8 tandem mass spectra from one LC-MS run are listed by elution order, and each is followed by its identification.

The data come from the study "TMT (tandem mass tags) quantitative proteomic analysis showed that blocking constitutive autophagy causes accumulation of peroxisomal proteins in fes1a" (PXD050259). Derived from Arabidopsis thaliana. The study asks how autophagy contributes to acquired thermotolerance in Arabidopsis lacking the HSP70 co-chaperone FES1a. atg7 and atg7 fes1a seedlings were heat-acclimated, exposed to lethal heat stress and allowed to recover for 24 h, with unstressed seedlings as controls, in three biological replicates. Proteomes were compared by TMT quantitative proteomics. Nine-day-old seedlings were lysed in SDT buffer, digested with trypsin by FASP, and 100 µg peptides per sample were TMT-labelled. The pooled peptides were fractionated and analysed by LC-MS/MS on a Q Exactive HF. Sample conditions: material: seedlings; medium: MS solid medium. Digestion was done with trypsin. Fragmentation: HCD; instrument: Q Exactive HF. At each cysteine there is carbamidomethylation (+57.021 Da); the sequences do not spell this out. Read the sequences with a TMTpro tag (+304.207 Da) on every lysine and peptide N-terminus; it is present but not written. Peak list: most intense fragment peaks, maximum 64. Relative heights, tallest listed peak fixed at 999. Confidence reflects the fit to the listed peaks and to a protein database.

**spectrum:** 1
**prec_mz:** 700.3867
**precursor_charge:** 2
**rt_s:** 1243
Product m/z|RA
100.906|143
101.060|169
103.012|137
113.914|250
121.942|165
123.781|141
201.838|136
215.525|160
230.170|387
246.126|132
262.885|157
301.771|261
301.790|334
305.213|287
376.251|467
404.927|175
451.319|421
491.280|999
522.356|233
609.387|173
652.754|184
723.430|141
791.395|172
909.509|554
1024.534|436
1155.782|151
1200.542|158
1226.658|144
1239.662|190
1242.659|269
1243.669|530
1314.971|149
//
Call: AN(+0.98)GENSAK (high, 99%)
Precursor neutral mass: 1398.759 Da
Interpreted peaks: 305.213: cleaved tag, 376.251: b1, 451.319: y1, 491.280: b2, 522.356: y2, 609.387: y3, 723.430: y4, 791.395: b5, 909.509: y6, 1024.534: y7

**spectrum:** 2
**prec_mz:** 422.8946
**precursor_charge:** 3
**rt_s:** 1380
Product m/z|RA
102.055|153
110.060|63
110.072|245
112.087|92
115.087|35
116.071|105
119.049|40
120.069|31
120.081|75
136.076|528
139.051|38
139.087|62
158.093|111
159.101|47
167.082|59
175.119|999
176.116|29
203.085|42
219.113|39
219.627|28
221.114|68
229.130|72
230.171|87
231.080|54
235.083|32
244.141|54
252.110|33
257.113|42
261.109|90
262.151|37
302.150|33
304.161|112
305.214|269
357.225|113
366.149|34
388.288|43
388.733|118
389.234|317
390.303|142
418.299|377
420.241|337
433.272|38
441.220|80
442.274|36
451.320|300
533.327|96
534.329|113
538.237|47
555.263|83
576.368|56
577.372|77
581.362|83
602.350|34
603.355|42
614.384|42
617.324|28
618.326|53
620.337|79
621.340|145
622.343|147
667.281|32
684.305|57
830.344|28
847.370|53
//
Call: LYENHER selected as M+2 (high, 99%)
Precursor neutral mass: 1265.662 Da (M+2 peak)
Interpreted peaks: 102.055: immonium E, 110.072: immonium H, 112.087: immonium R-NH3, 136.076: immonium Y, 158.093: y1-NH3, 175.119: y1, 221.114: y3^2, 252.110: int(NH), 304.161: y2, 305.214: cleaved tag, 390.303: a1, 418.299: b1, 441.220: y3, 538.237: y4-NH3, 555.263: y4, 581.362: b2, 667.281: y5-NH3, 684.305: y5, 830.344: y6-NH3, 847.370: y6

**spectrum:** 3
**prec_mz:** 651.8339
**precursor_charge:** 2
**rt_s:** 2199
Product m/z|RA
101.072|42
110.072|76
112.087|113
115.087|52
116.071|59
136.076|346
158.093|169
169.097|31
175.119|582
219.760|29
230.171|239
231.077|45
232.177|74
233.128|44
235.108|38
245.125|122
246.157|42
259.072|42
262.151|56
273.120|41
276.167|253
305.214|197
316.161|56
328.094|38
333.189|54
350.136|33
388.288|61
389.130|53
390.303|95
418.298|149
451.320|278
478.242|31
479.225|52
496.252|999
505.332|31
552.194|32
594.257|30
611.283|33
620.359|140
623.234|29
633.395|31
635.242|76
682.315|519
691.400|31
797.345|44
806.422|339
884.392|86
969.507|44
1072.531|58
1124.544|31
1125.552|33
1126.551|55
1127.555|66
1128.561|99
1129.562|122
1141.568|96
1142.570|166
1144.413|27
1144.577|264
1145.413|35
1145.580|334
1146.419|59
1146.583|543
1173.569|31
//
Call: ISDADYASR selected as M+1 (fairly high, 90%)
Precursor neutral mass: 1301.653 Da (M+1 peak)
Interpreted peaks: 112.087: immonium R-NH3, 136.076: immonium Y, 158.093: y1-NH3, 175.119: y1, 235.108: int(YA), 245.125: y2-NH3, 262.151: y2, 305.214: cleaved tag, 316.161: y3-NH3, 333.189: y3, 350.136: int(ADY), 389.130: int(SDAD), 390.303: a1, 418.298: b1, 478.242: y4-H2O, 479.225: y4-NH3, 496.252: y4, 505.332: b2, 594.257: y5-NH3, 611.283: y5, 620.359: b3, 682.315: y6, 691.400: b4, 797.345: y7, 806.422: b5, 1127.555: b8, 1128.561: b8 13C, 1129.562: b8 13C2

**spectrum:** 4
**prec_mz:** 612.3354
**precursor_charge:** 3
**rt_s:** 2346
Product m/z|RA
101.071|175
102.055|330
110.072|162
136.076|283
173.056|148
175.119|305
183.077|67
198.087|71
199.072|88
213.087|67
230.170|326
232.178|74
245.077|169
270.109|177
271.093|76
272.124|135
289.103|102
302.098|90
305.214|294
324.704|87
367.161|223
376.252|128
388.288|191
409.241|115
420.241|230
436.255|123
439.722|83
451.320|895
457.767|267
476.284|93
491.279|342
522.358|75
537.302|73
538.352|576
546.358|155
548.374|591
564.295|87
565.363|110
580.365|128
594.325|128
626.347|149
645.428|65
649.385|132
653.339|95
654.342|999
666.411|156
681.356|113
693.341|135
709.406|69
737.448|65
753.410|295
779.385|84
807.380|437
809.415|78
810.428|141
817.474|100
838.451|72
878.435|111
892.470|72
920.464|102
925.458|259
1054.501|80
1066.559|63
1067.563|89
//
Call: DGSENLPPGDPK selected as M+1 (high, 99%)
Precursor neutral mass: 1833.984 Da (M+1 peak)
Interpreted peaks: 102.055: immonium E, 270.109: int(PGD), 305.214: cleaved tag, 367.161: int(PPGD), 409.241: y5^2, 420.241: b1, 451.320: y1, 457.767: y6^2, 548.374: y2, 564.295: b3, 693.341: b4, 779.385: a5, 807.380: b5, 817.474: y5, 892.470: a6, 920.464: b6

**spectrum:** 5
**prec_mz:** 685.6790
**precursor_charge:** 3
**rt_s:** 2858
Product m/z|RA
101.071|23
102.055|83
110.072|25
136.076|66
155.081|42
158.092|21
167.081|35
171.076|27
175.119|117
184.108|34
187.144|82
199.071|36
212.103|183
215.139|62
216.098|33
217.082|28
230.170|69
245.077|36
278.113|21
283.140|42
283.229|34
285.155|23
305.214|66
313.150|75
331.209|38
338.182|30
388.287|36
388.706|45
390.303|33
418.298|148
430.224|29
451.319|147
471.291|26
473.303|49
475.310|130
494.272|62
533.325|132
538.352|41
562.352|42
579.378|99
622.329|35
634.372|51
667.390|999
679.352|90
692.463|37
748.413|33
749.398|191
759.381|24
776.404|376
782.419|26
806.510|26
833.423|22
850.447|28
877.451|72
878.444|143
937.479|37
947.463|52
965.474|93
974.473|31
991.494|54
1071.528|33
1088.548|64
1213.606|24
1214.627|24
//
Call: LN(+0.98)TDESPNTPGQYGVR selected as M+2 (fairly high, 90%)
Precursor neutral mass: 2054.015 Da (M+2 peak)
Interpreted peaks: 101.071: immonium Q, 102.055: immonium E, 136.076: immonium Y, 155.081: int(PG), 158.092: y1-NH3, 175.119: y1, 184.108: int(PN-CO), 199.071: int(N(+0.98)T-H2O), 212.103: int(PN), 216.098: int(NT), 217.082: int(N(+0.98)T), 245.077: int(DE), 283.140: int(PGQ), 305.214: cleaved tag, 313.150: int(PNT), 331.209: y3, 388.706: y7^2, 390.303: a1, 418.298: b1, 430.224: y8-H2O^2, 494.272: y4, 533.325: b2, 622.329: y5, 634.372: b3, 679.352: y6, 749.398: b4, 759.381: y7-NH3, 776.404: y7, 850.447: a5, 877.451: y8, 878.444: b5, 937.479: a6, 947.463: b6-H2O, 965.474: b6, 974.473: y9-NH3, 991.494: y9, 1071.528: y10-NH3, 1088.548: y10

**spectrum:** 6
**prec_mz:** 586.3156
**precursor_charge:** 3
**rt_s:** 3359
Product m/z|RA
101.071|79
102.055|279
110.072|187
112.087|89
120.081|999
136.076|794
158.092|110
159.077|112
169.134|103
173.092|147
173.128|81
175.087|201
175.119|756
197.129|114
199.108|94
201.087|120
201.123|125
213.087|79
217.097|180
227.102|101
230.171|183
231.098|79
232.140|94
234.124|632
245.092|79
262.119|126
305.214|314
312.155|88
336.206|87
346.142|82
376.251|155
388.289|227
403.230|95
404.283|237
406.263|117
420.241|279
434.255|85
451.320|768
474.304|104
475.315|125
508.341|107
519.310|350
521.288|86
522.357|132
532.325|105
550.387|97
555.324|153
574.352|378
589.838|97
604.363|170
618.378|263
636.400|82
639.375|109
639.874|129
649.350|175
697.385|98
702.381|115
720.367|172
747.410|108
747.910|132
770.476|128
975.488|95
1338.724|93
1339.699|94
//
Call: DVVYSADNNLSVR selected as M+1 (high, 99%)
Precursor neutral mass: 1755.925 Da (M+1 peak)
Interpreted peaks: 112.087: immonium R-NH3, 136.076: immonium Y, 158.092: y1-NH3, 175.119: y1, 305.214: cleaved tag, 420.241: b1, 474.304: y4, 519.310: b2, 618.378: b3, 975.488: y9

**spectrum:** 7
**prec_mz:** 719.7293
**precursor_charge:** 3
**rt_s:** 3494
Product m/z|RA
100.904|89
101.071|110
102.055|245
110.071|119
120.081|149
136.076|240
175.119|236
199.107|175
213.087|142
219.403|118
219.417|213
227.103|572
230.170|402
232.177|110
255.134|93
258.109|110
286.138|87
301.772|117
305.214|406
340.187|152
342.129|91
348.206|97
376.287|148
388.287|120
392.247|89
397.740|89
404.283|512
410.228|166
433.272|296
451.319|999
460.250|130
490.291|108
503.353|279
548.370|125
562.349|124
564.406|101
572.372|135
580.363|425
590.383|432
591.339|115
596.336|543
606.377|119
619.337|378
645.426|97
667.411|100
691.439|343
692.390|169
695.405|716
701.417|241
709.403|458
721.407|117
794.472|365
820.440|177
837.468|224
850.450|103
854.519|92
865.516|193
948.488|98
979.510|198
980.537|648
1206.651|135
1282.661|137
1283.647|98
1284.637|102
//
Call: QYVVADPEIQEEK selected as M+1 (high, 99%)
Precursor neutral mass: 2156.166 Da (M+1 peak)
Interpreted peaks: 101.071: immonium Q, 102.055: immonium E, 136.076: immonium Y, 199.107: int(PE-CO), 213.087: int(DP), 227.103: int(PE), 258.109: int(QE), 286.138: int(VAD), 305.214: cleaved tag, 340.187: int(PEI), 342.129: int(DPE), 410.228: y4-H2O^2, 433.272: b1, 451.319: y1, 562.349: y2-H2O, 580.363: y2, 596.336: b2, 667.411: a3, 695.405: b3, 709.403: y3, 794.472: b4, 820.440: y4-NH3, 837.468: y4, 865.516: b5, 980.537: b6

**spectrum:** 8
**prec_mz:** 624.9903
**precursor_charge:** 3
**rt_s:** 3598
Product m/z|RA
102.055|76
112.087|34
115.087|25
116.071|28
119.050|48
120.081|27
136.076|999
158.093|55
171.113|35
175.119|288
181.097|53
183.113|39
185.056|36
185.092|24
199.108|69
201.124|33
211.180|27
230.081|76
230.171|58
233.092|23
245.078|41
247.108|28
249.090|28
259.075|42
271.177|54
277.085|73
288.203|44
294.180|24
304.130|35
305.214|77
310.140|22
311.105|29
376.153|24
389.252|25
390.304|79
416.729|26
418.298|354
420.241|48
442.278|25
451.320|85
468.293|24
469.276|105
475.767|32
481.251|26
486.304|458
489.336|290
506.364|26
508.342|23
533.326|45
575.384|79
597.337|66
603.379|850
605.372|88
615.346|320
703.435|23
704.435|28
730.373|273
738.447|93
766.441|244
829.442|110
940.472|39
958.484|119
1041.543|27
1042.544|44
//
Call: LANYM(+15.99)EVDEPTLR selected as M+2 (high, 99%)
Precursor neutral mass: 1871.949 Da (M+2 peak)
Interpreted peaks: 102.055: immonium E, 112.087: immonium R-NH3, 136.076: immonium Y, 158.093: y1-NH3, 171.113: int(PT-CO), 175.119: y1, 181.097: int(PT-H2O), 199.108: int(PT), 245.078: int(DE), 249.090: int(M(+15.99)E-CO), 259.075: int(M(+15.99)E-H2O), 271.177: y2-NH3, 277.085: int(M(+15.99)E), 288.203: y2, 305.214: cleaved tag, 311.105: int(YM(+15.99)), 376.153: int(M(+15.99)EV), 389.252: y3, 390.304: a1, 418.298: b1, 468.293: y4-H2O, 469.276: y4-NH3, 486.304: y4, 489.336: b2, 575.384: a3, 597.337: y5-H2O, 603.379: b3, 615.346: y5, 730.373: y6, 738.447: a4, 766.441: b4, 829.442: y7, 940.472: y8-H2O, 958.484: y8